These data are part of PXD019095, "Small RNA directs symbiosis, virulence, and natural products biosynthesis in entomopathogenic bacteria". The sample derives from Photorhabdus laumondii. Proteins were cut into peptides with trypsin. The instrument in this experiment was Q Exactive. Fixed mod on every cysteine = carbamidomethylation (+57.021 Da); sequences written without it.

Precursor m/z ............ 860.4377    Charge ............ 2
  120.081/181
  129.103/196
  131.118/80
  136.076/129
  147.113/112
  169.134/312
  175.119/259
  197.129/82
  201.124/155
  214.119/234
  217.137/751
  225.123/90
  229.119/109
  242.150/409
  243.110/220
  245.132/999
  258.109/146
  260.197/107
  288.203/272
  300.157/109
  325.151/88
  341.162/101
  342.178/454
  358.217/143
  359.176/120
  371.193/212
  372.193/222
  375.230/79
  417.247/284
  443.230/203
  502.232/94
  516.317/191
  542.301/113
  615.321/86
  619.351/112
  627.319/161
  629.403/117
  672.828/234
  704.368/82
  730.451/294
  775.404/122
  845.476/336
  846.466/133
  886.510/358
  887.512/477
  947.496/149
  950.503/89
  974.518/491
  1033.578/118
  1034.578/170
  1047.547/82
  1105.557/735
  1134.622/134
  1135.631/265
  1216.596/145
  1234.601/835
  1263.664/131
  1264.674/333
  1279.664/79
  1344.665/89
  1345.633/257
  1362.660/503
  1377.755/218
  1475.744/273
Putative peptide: LMIQEMEDTLVEIR (99%)
PTMs: none; Formula: C73H126N18O25S2; Precursor mass error: +1.5 ppm; Backbone bonds with an ion: 12 of 13; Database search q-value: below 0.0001; Protein match: Phage shock protein PspA (pspA, A0A6L9JJ90); Location: 31-44; Species: Photorhabdus laumondii; Order not shown by the fragments: L1-M2
Peak identities:
mz,ion
175.119,y1
288.203,y2
417.247,y3
516.317,y4
629.403,y5
730.451,y6
845.476,y7
974.518,y8
1105.557,y9
1234.601,y10
1362.660,y11
1475.744,y12
245.132,b2
358.217,b3
615.321,b5
1216.596,y10-18
1345.633,y11-17
672.828,y11-18(2+)
217.137,a2
201.124,int. VE-28
229.119,int. VE
242.150,int. IQ
258.109,int. QE
371.193,int. IQE
502.232,int. MIQE
846.466,y7 isotope